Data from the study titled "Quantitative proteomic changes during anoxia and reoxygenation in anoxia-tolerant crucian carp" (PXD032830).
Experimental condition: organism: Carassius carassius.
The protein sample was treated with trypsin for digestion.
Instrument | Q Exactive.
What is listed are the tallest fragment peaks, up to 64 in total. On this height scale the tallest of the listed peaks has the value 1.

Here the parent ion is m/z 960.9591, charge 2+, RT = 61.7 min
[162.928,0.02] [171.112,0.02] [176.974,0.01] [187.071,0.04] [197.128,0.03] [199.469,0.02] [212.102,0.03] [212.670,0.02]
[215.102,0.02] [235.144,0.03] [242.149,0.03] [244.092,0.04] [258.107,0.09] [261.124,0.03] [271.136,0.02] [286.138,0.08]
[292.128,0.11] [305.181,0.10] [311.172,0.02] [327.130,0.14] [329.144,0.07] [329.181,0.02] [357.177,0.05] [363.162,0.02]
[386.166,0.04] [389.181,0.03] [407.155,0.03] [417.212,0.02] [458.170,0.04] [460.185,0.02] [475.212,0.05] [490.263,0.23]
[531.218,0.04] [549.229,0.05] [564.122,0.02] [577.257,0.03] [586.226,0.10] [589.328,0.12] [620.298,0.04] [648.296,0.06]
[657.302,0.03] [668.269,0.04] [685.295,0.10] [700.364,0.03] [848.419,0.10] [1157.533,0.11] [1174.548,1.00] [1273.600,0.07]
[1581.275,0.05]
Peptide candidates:
1. AAVDAGYVPNDMQVGQTGK | 90%
Chemical formula: C81H129N23O29S; Mass error: -0.6 ppm; Explained intensity: 74%; Cleavages seen: 8 of 18; Neutral mass: 1919.904 Da
Peak identities: int AV (171.11), int DA (187.07), int VP (197.13), int PN (212.10), int VD (215.10), b3 (242.15), int DAG (244.09), int AVD (286.14), int AGY (292.13), y3 (305.18), int VPN (311.17), int PND (327.13), a4 (329.18), b4 (357.18), int DAGY (407.16), int GYVP (417.21), int PNDM (458.17), y5 (490.26), int PNDMQ (586.23), y6 (589.33), a7 (620.30), b7 (648.30), int PNDMQV (685.30), y7-NH3 (700.36), y8 (848.42), y11 (1174.55)